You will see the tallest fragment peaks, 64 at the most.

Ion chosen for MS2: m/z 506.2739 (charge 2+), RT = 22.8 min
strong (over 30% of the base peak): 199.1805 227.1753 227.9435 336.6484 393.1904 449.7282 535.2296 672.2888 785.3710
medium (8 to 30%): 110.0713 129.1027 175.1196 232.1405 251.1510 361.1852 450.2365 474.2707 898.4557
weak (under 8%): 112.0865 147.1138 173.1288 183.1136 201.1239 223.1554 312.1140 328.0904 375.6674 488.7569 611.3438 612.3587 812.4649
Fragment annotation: 110.07 -> imm(H) | 112.09 -> imm(R-NH3) | 175.12 -> y1 | 199.18 -> a2 | 223.16 -> int(LH-CO) | 227.18 -> b2 | 232.14 -> y2 | 251.15 -> int(LH) | 312.11 -> int(HC[+71.0371]) | 336.65 -> y5++ | 361.19 -> y3 | 393.19 -> y6++ | 449.73 -> y7++ | 535.23 -> y4 | 672.29 -> y5 | 785.37 -> y6 | 898.46 -> y7
Candidate sequences:
1. LLLHC[+71.0371]EGR	90%
Modifications: propionamide on C5
Chemical formula: C43H74N14O12S
Monoisotopic mass: 1010.5331 Da
Precursor error: +0.1 ppm
Bonds covered: 7 of 7
Neutral mass: 1010.533 Da

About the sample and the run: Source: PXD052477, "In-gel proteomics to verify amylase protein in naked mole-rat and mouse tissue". Species in the dataset: Mus musculus and Heterocephalus glaber. The proteins were cleaved with trypsin. Instrument: Orbitrap Exploris 480, HCD.